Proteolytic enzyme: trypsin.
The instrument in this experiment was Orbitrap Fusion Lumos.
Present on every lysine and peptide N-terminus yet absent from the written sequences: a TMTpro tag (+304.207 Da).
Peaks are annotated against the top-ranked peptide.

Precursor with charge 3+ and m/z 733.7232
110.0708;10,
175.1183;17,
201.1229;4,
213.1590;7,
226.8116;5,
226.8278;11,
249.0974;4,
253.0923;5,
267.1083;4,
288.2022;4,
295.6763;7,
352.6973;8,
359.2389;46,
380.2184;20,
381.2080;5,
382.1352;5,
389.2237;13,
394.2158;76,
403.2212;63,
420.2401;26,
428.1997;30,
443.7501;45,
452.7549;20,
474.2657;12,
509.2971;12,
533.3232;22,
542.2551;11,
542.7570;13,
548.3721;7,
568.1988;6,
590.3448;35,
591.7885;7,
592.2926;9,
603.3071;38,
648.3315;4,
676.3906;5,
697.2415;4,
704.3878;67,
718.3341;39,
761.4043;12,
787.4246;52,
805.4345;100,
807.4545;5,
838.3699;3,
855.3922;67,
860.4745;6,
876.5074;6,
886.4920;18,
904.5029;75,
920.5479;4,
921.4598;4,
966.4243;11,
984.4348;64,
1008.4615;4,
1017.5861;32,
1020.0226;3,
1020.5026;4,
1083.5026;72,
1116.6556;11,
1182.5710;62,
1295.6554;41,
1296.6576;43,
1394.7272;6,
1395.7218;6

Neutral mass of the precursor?
The neutral mass is 2198.148 Da, from (m/z − 1.00728) × 3.

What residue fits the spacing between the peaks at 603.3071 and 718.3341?
It works out to 115.0270, which fits aspartate (D) (residue mass 115.0269).

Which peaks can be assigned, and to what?
805.4345 → b5
904.5029 → b6
1083.5026 → y9
855.3922 → y7
704.3878 → b4
984.4348 → y8
1182.5710 → y10
787.4246 → b5-H2O
359.2389 → y3
1296.6576 → y11 M+1
1295.6554 → y11
718.3341 → y6
603.3071 → y5
590.3448 → b3
1017.5861 → b7
428.1997 → y7++
420.2401 → b1
533.3232 → b2
886.4920 → b6-H2O
175.1183 → y1
542.7570 → y9++ M+1
474.2657 → y4
966.4243 → y8-H2O
1116.6556 → b8
542.2551 → y9++
110.0708 → imm. H
592.2926 → y10++ M+1
591.7885 → y10++
213.1590 → VI internal
876.5074 → a6
1395.7218 → y12 M+1
1394.7272 → y12
676.3906 → a4
253.0923 → HD internal
382.1352 → EHD internal
249.0974 → EH-H2O internal
267.1083 → EH internal
288.2022 → y2
201.1229 → TV internal
648.3315 → y11++
838.3699 → y7-NH3

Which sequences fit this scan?
DLGNTVIVVEHDEDAIR
Match confidence: 0.99

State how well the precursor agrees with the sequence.
The theoretical m/z is 733.7241, which gives an error of -1.2 ppm.